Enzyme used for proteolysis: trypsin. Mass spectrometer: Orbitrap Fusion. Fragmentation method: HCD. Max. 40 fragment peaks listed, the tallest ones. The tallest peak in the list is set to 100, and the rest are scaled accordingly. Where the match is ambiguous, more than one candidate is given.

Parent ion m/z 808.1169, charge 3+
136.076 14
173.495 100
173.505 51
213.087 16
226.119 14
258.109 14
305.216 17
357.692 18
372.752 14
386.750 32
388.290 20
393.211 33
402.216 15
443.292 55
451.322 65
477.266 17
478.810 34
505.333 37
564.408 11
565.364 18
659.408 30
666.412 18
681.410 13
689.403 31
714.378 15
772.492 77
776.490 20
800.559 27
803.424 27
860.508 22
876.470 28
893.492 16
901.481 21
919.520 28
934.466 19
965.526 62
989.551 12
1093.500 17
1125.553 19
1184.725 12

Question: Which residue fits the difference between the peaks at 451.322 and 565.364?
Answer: The two peaks differ by 114.042; this matches asparagine (N), residue mass 114.043.

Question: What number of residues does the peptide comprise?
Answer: A total of 17 residues.

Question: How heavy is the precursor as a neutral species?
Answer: Subtract 1.00728 from the m/z and multiply the result by 3: 2421.329 Da.

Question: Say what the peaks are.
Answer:
451.322	y1
565.364	y2
666.412	y3
965.526	y6
1125.553	y7
505.333	b2
659.408	b4
772.492	b5
1184.725	b9
305.216	whole tag

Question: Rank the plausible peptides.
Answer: [+304.2071]-SIPGILALDLC[+57.0215]PSDTNK[+304.2071] (prob. 90%)

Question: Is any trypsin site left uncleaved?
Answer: Missed sites: 0.